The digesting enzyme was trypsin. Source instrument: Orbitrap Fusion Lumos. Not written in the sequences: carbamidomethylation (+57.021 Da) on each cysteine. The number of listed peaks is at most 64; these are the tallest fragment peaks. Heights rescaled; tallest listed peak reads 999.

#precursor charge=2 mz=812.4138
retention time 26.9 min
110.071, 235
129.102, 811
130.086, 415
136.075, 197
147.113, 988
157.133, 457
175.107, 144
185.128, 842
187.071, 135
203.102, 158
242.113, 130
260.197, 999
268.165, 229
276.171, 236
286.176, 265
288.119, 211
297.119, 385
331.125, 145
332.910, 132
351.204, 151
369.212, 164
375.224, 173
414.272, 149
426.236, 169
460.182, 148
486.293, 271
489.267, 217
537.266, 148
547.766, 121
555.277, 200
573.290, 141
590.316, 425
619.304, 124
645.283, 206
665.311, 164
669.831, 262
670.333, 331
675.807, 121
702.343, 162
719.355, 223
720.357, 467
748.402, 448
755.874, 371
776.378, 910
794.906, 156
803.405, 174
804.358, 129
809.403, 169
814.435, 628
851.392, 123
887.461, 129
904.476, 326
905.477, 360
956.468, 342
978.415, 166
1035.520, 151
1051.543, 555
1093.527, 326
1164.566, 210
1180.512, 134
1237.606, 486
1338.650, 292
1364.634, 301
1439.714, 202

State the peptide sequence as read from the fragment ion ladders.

The precursor appears at m/z 812.4138 with charge 2+; its neutral mass is 1622.813 Da.

Beginning at water plus a proton (19.018), read the y ions from the C-terminus:
y1 147.113: +128.095 = K
y2 260.197: +113.084 = L/I
y3 375.224: +115.027 = D
y4 489.267: +114.043 = N
y5 590.316: +101.049 = T
y6 719.355: +129.039 = E
y7 776.378: +57.023 = G
y8 904.476: +128.098 = K
y9 1051.543: +147.067 = F
y? 1237.606: +186.063 = possibly W, or A + D, or E + G (order not shown)
y? 1338.650: +101.044 = T
y? 1439.714: +101.064 = T
Step from the last y ion to MH+: 184.11 = possibly A + L/I (order not shown)

Reading from the N-terminal end, the b series starts at a proton (1.007):
b2 185.128: +184.121 = possibly A + L/I (order not shown)
b3 286.176: +101.048 = T
b? 573.290: +287.114 = possibly T + W (order not shown)
b? 720.357: +147.067 = F
b? 905.477: +185.120 = possibly G + K (order not shown)
b? 1364.634: +459.157 = unidentified residues
Gap from the last b ion to MH+ - H2O: 241.18 = possibly K + L/I (order not shown)

Combined: (184.121 Da)TT(186.063 Da)FKGETNDLK. These steps give only the mass of each gap. Read L as L or I.

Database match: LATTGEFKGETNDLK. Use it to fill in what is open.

The gap of 184.121 is LA, calculated 184.121.
The gap of 186.063 is GE, calculated 186.064.
The whole peptide comes to 1622.815 Da, against 1622.813 measured.

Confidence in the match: confident
Matched peaks: [(147.113, "y1"), (260.197, "y2"), (375.224, "y3"), (489.267, "y4"), (590.316, "y5"), (719.355, "y6"), (776.378, "y7"), (904.476, "y8"), (1051.543, "y9"), (1237.606, "y11"), (619.304, "y11++"), (1338.650, "y12"), (669.831, "y12++"), (1439.714, "y13"), (755.874, "y14++"), (185.128, "b2"), (286.176, "b3"), (573.290, "b6"), (720.357, "b7"), (905.477, "b9"), (1364.634, "b13"), (129.102, "y1-H2O"), (130.086, "y1-NH3"), (268.165, "b3-H2O"), (369.212, "b4-H2O"), (426.236, "b5-H2O"), (555.277, "b6-H2O"), (702.343, "b7-H2O"), (887.461, "b9-H2O"), (157.133, "a2"), (803.405, "precursor-H2O++"), (175.107, "int(TT-CO)"), (187.071, "int(GE)"), (203.102, "int(TT)"), (276.171, "int(FK)"), (288.119, "int(TGE)"), (331.125, "int(TND)"), (670.333, "y12++ isotope")]